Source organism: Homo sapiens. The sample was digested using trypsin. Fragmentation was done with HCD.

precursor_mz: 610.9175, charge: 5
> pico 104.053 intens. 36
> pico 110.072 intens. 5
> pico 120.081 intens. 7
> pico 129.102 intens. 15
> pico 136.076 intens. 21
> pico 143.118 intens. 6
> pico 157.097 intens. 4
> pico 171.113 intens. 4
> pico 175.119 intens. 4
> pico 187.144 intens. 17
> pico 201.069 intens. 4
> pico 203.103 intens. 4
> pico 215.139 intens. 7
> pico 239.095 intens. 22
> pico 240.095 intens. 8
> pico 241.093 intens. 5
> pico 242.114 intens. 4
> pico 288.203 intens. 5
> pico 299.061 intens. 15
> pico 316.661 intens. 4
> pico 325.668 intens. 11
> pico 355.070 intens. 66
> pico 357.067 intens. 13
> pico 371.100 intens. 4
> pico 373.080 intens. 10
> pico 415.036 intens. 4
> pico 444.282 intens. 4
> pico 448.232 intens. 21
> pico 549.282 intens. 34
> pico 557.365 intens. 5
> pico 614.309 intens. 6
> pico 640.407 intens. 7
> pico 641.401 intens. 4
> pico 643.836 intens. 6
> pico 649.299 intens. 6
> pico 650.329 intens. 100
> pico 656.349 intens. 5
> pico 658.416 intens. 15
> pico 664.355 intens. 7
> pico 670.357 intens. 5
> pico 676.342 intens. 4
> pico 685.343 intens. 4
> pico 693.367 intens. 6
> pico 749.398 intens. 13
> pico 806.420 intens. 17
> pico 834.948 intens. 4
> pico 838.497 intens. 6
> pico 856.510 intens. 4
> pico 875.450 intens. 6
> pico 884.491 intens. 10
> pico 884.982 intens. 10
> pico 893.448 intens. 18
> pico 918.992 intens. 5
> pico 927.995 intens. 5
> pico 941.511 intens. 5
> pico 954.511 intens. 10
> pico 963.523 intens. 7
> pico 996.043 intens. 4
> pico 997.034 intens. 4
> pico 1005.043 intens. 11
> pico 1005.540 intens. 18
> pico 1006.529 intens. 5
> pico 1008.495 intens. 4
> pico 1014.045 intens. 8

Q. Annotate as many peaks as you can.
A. y1 = 175.119, y2 = 288.203, y3 = 448.232, y4 = 549.282, y5 = 650.329, y5^2 = 325.668, y6 = 749.398, y7 = 806.420, y8 = 893.448, b2 = 215.139, b5 = 557.365, b6 = 658.416, b8 = 856.510, b15^2 = 834.948, b16^2 = 884.491, b17^2 = 927.995, b18^2 = 963.523, b19^2 = 1014.045, y5-H2O^2 = 316.661, y8-H2O = 875.450, b6-H2O = 640.407, b8-H2O = 838.497, b17-H2O^2 = 918.992, b18-H2O^2 = 954.511, b19-H2O^2 = 1005.043, b19-NH3^2 = 1005.540, a2 = 187.144, internal-GV-CO = 129.102, internal-GV = 157.097, internal-TT = 203.103, internal-KLTT = 444.282, immonium M = 104.053, immonium H = 110.072, immonium Y = 136.076

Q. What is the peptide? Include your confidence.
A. TLKLTTPTYGDLNHLVSATMSGVTTC(+57.02)LR
Confidence: very strong

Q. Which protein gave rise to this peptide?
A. Tubulin beta-4A chain (TUBB4A, P04350), residues 214 to 241; it is shared, with other genes numbering 4.

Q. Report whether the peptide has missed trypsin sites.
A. Yes, 1: after K3.

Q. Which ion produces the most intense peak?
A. The m/z 650.329 peak is y5, meaning the last 5 residues (TTCLR), charge 1+.